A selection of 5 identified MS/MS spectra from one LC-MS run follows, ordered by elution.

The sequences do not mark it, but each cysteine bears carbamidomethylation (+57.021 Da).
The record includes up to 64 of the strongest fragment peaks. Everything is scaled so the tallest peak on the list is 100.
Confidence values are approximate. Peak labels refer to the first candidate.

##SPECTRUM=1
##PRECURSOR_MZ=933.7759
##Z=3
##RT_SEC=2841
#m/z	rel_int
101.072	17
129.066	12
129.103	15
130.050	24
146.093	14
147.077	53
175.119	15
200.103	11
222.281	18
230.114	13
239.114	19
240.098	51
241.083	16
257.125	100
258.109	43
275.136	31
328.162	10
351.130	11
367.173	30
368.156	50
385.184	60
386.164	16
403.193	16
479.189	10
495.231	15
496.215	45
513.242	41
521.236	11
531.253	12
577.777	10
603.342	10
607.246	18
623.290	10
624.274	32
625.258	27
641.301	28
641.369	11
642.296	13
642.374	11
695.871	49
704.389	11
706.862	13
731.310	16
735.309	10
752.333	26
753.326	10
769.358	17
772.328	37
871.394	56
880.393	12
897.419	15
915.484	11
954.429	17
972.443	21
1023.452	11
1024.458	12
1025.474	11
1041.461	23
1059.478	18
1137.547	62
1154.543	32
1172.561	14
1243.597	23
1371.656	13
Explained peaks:
mz,ion
147.077,y1 +Q
275.136,y2 +Q
403.193,y3 +Q
531.253,y4 +Q
230.114,b2 +TQ
367.173,b3 +H
496.215,b4 +E
625.258,b5 +E
772.328,b6 +F
871.394,b7 +V
972.443,b8 +T
1059.478,b9 +S
1172.561,b10 +L
1243.597,b11 +A
1371.656,b12 +Q
129.066,y1-H2O
130.050,y1-NH3
257.125,y2-H2O
258.109,y2-NH3
385.184,y3-H2O
386.164,y3-NH3
513.242,y4-H2O
479.189,b4-NH3
240.098,b4-NH3++
607.246,b5-H2O
954.429,b8-H2O
1041.461,b9-H2O
521.236,b9-H2O++
1154.543,b10-H2O
577.777,b10-H2O++
200.103,int AQ
328.162,int AQQ
101.072,immonium Q
ID: TQHEEFVTSLAQQQQQQQQQQQQ with an M+1 precursor 90%
Mods: none | Monoisotopic mass: 2797.3016 Da

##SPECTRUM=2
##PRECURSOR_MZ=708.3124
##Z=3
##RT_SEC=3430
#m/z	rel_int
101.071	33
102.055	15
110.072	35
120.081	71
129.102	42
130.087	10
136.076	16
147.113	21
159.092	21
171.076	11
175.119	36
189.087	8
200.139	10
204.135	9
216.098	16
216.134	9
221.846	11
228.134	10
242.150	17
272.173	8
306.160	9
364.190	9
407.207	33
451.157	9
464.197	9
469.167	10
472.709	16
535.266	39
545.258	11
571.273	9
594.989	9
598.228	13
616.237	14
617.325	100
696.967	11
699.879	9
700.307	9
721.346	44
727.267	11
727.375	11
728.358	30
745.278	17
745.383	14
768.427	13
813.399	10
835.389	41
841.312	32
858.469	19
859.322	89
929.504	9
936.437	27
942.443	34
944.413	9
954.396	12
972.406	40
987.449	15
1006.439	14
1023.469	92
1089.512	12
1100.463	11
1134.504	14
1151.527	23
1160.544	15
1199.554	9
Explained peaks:
mz,ion
175.119,y1 +R
306.160,y2 +M
407.207,y3 +T
535.266,y4 +Q
721.346,y5 +W
835.389,y6 +N
936.437,y7 +T
1023.469,y8 +S
1151.527,y9 +Q
469.167,b4
616.237,b5 +F
745.278,b6 +E
859.322,b7 +N
972.406,b8 +I
1100.463,b9 +Q
1006.439,y8-NH3
1134.504,y9-NH3
451.157,b4-H2O
598.228,b5-H2O
727.267,b6-H2O
841.312,b7-H2O
954.396,b8-H2O
102.055,a1
189.087,a2
944.413,a8
200.139,int NI-CO
216.098,int QS
228.134,int NI
242.150,int IQ
101.071,immonium Q
110.072,immonium H
120.081,immonium F
159.092,immonium W
ID: ESDHFENIQSTNWQTMR 99%
Mods: none | Monoisotopic mass: 2121.9174 Da

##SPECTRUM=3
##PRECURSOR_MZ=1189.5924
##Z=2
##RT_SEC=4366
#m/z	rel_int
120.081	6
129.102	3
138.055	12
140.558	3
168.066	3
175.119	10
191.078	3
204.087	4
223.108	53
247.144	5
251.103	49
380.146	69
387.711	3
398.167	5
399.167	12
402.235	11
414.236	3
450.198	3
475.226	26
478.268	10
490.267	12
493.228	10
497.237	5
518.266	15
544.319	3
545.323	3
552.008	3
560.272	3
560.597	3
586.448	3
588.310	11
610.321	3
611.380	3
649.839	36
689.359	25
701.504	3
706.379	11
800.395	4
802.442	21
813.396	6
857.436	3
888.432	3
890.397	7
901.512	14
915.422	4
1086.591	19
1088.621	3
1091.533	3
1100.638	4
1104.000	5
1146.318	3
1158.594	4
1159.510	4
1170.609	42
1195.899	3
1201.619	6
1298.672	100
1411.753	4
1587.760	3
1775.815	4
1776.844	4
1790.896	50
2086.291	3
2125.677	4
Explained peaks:
mz,ion
175.119,y1 +R
475.226,y4 +GNE
689.359,y6 +TI
802.442,y7 +I
901.512,y8 +V
1086.591,y10 +GQ
1201.619,y11 +D
1298.672,y12 +P
649.839,y12++
1411.753,y13 +L
706.379,y13++
1790.896,b16
223.108,int SY-CO
251.103,int SY
380.146,int SYE
398.167,int PDGQ
493.228,int SYEL
497.237,int PDGQV
610.321,int PDGQVI
ID: (carb)-SSLEKSYELPDGQVITIGNER 98%
Mods: carbamylation on the N-terminus | Monoisotopic mass: 2377.1761 Da

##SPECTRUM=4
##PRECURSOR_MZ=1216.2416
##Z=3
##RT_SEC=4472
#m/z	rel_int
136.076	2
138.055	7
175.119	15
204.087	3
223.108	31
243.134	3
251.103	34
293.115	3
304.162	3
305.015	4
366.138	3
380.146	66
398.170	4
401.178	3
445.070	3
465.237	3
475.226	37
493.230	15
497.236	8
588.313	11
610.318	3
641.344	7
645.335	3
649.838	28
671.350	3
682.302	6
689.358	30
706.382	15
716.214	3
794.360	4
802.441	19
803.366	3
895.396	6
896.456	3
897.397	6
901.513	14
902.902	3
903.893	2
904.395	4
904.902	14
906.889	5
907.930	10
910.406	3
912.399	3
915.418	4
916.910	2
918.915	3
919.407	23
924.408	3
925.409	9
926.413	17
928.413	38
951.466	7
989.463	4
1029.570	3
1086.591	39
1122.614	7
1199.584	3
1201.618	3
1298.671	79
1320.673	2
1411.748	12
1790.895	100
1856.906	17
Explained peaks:
mz,ion
175.119,y1 +R
304.162,y2 +E
475.226,y4 +GN
588.313,y5 +I
689.358,y6 +T
802.441,y7 +I
901.513,y8 +V
1029.570,y9 +Q
1086.591,y10 +G
1201.618,y11 +D
1298.671,y12 +P
649.838,y12++
1411.748,y13 +L
706.382,y13++
1790.895,y16 +SYE
401.178,y3-NH3
671.350,y6-H2O
223.108,int SY-CO
243.134,int LE
251.103,int SY
293.115,int YE
380.146,int SYE
398.170,int PDGQ
493.230,int SYEL
497.236,int PDGQV
610.318,int PDGQVI
136.076,immonium Y
ID: DFEQEM(ox)ATVASSSSLEKSYELPDGQVITIGNER 90%
Mods: oxidation on M6 | Monoisotopic mass: 3645.6992 Da

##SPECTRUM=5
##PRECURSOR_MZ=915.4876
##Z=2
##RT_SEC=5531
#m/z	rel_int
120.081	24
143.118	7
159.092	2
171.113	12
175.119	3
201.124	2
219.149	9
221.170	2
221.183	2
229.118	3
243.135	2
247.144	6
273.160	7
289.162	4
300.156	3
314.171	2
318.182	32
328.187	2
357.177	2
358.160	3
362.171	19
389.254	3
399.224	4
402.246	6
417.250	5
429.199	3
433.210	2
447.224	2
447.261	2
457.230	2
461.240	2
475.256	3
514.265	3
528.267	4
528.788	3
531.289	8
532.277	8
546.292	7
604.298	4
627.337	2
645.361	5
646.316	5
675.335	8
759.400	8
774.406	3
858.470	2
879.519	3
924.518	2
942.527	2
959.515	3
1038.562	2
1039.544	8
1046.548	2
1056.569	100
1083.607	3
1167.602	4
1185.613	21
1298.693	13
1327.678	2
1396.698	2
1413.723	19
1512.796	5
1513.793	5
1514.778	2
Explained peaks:
mz,ion
289.162,y2 +RN
402.246,y3 +I
531.289,y4 +E
646.316,y5 +D
759.400,y6 +I
858.470,y7 +V
959.515,y8 +T
1056.569,y9 +P
528.788,y9++
1185.613,y10 +E
1298.693,y11 +L
1413.723,y12 +D
1512.796,y13 +V
171.113,b2 +AV
318.182,b3 +F
417.250,b4 +V
532.277,b5 +D
645.361,b6 +L
774.406,b7 +E
1038.562,y9-H2O
1039.544,y9-NH3
1167.602,y10-H2O
1396.698,y12-NH3
514.265,b5-H2O
143.118,a2
389.254,a4
201.124,int TV
219.149,int VF-CO
229.118,int DL
243.135,int LE
247.144,int VF
328.187,int VDL
358.160,int DLE
362.171,int FVD
457.230,int VDLE
461.240,int VFVD
475.256,int FVDL
120.081,immonium F
1513.793,y13 iso1
ID: AVFVDLEPTVIDEIRN 99%
Mods: none | Monoisotopic mass: 1828.9571 Da

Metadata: Species: Homo sapiens. Sample details: material: bladder tissue; method: LC-MS/MS, Q Exactive HF. Fragmented using HCD.